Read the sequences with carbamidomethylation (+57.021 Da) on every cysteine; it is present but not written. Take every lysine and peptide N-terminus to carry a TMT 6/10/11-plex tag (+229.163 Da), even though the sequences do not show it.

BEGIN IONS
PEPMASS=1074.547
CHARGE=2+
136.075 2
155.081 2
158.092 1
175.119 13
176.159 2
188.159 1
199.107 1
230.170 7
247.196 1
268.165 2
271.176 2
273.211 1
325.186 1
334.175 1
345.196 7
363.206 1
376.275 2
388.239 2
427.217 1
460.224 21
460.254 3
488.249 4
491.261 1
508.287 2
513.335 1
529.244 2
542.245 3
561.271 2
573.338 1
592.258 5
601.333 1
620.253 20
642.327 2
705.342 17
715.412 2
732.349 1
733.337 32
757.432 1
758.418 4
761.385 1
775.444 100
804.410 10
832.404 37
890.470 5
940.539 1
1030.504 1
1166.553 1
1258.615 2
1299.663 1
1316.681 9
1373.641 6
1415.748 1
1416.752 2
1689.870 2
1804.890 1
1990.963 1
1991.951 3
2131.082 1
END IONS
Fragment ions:
| m/z | ion |
|---|---|
| 175.12 | y1 +R |
| 508.29 | y4 +GYI |
| 775.44 | y7 +PGL |
| 890.47 | y8 +D |
| 1316.68 | y12 |
| 1415.75 | y13 +V |
| 345.20 | b1 +D |
| 460.22 | b2 +D |
| 620.25 | b3 +C |
| 733.34 | b4 +L |
| 832.40 | b5 +V |
| 1030.50 | b7 +PT |
| 1258.62 | b9 +LD |
| 1373.64 | b10 +D |
| 158.09 | y1-NH3 |
| 271.18 | y2-NH3 |
| 491.26 | y4-NH3 |
| 758.42 | y7-NH3 |
| 1299.66 | y12-NH3 |
| 592.26 | a3 |
| 705.34 | a4 |
| 804.41 | a5 |
| 155.08 | PG internal |
| 199.11 | PT internal |
| 268.17 | PGL internal |
| 325.19 | PGLG internal |
| 334.18 | LGY internal |
| 427.22 | PTLD internal |
| 488.25 | PGLGY internal |
| 542.25 | PTLDD internal |
| 601.33 | PGLGYI internal |
| 136.08 | immonium Y |
| 230.17 | cleaved tag |
Suggested sequence: DDCLVPTLDDPGLGYIR - 0.99
Elemental formula: C91[13C]4H151N22[15N]O31S
Calculated mass: 2147.0772 Da
Intensity explained: 89%
Bonds covered: 10 of 16
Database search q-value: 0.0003

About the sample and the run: Organism of origin: Nematostella vectensis. Recorded for this sample: material: decellularized mesoglea (extracellular matrix). The protease used was trypsin. Data were collected on Q Exactive.